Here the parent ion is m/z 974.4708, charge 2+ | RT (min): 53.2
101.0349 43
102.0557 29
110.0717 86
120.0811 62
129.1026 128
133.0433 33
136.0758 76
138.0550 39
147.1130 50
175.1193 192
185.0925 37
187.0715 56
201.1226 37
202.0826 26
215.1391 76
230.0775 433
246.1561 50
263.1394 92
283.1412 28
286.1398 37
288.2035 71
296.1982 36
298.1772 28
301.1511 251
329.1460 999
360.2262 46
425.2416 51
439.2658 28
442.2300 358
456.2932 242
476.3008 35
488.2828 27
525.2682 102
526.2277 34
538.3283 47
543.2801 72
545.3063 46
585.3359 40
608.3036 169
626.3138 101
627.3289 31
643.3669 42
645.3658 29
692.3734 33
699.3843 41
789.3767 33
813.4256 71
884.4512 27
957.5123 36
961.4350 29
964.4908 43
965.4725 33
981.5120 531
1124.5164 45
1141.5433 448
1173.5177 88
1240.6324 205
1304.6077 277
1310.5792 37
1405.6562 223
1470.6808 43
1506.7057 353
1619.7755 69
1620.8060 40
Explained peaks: [(175.1193, "y1+ +R"), (246.1561, "y2+ +A"), (456.2932, "y4+ +PI"), (585.3359, "y5+ +E"), (699.3843, "y6+ +N"), (813.4256, "y7+ +N"), (884.4512, "y8+ +A"), (981.5120, "y9+ +P"), (1141.5433, "y10+ +C[Carbamidomethyl]"), (1304.6077, "y11+ +Y"), (1405.6562, "y12+ +T"), (1506.7057, "y13+ +T"), (1619.7755, "y14+ +I"), (101.0349, "b1+ +[Carbamyl]-G"), (230.0775, "b2+ +E"), (329.1460, "b3+ +V"), (442.2300, "b4+ +I"), (543.2801, "b5+ +T"), (439.2658, "y4-NH3+"), (964.4908, "y9-NH3+"), (1124.5164, "y10-NH3+"), (525.2682, "b5-H2O+"), (626.3138, "b6-H2O+"), (789.3767, "b7-H2O+"), (202.0826, "a2+"), (301.1511, "a3+"), (215.1391, "IT internal"), (283.1412, "PAN internal"), (526.2277, "PANNE internal"), (102.0557, "imm. E"), (133.0433, "imm. C(cam)"), (136.0758, "imm. Y")]
Best candidate: [Carbamyl]-GEVITTYC[Carbamidomethyl]PANNEPIAR
Est. probability: 0.90
Alternative assignments: none
Formula: C82H130N24O29S
From protein: Alpha-aminoadipic semialdehyde dehydrogenase (ALDH7A1, P49419)
Taxon: Homo sapiens
Stretches of unproven order: P14-I15

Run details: organism=Homo sapiens. Sample details: material: liver tissue; method: LC-MS/MS, Q Exactive HF. Peptides were generated by digestion with trypsin. Acquired with HCD fragmentation.